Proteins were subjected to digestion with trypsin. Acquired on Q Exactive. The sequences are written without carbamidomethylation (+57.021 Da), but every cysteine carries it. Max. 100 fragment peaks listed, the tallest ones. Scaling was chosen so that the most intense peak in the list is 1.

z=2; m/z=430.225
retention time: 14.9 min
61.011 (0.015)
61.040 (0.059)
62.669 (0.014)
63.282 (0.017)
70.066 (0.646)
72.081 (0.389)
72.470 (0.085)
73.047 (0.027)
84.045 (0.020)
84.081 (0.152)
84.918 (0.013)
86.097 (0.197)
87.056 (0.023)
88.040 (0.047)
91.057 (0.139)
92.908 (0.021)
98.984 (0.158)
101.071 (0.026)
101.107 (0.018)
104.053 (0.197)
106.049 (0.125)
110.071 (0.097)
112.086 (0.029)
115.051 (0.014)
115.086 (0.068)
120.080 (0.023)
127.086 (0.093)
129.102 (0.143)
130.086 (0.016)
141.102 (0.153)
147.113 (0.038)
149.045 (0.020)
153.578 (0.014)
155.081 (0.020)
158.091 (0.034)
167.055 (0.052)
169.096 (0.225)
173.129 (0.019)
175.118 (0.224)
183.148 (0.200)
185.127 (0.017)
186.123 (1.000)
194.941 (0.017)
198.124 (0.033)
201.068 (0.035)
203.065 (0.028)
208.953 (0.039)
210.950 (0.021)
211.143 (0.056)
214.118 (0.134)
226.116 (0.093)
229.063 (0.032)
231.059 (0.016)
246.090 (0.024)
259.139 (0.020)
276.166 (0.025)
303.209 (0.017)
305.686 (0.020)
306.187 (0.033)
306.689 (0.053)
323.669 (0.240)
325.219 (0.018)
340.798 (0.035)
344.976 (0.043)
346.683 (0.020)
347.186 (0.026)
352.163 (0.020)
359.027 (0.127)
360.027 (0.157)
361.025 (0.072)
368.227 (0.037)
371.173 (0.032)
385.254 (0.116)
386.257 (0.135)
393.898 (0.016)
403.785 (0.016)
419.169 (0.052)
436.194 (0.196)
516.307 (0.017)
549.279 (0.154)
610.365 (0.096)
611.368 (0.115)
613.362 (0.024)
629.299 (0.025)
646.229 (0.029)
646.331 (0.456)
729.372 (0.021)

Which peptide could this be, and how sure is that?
{"NVPICTR": 0.99}

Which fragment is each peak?
y1 = 175.118; y2 = 276.166; y3 = 436.194; y4 = 549.279; y5 = 646.331; y5^2+ = 323.669; b2 = 214.118; y1-NH3 = 158.091; y2-NH3 = 259.139; y3-NH3 = 419.169; y5-NH3 = 629.299; a1 = 87.056; a2 = 186.123; internal PI-CO = 183.148; internal PI = 211.143; internal PIC = 371.173; imm P = 70.066; imm V = 72.081; imm L/I = 86.097; imm R-NH3 = 112.086

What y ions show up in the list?
y1, y2, y3, y4 and y5.

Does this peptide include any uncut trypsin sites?
The peptide contains none.